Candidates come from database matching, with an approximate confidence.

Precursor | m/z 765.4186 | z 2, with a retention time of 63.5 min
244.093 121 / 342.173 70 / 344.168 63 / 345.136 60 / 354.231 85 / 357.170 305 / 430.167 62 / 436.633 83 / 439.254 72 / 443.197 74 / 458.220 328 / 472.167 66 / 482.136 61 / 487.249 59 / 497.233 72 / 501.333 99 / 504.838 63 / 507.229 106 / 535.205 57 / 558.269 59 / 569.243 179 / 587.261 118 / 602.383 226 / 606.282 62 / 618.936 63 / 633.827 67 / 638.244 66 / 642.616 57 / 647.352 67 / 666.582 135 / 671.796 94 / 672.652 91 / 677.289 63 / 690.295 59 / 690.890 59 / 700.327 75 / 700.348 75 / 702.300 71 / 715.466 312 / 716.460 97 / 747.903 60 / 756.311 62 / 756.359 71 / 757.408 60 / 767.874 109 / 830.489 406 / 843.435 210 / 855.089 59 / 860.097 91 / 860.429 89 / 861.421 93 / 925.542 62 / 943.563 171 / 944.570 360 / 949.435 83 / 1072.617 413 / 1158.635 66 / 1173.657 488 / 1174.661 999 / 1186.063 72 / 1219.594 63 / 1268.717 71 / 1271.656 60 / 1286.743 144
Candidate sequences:
* NEITELDITGLALK 0.99
Mods: none
Elemental formula: C67H116N16O24
Precursor mass error: -8.0 ppm
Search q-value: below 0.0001
Neutral mass: 1528.823 Da
Order taken from the database: N1-E2, G10-K14
Peak assignments:
- b2, 244.093
- b3, 357.170
- b4, 458.220
- y5, 501.333
- b5-H2O, 569.243
- b5, 587.261
- y6, 602.383
- b6, 700.348
- y7, 715.466
- y8, 830.489
- y9, 943.563
- y10, 1072.617
- y11, 1173.657
- y12-H2O, 1268.717
- y12, 1286.743

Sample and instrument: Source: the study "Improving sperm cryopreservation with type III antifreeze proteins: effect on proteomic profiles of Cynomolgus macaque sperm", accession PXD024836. Recorded for this sample: organism: Macaca fascicularis; material: sperm. Digested with trypsin. Tandem mass spectra were obtained on timsTOF Pro.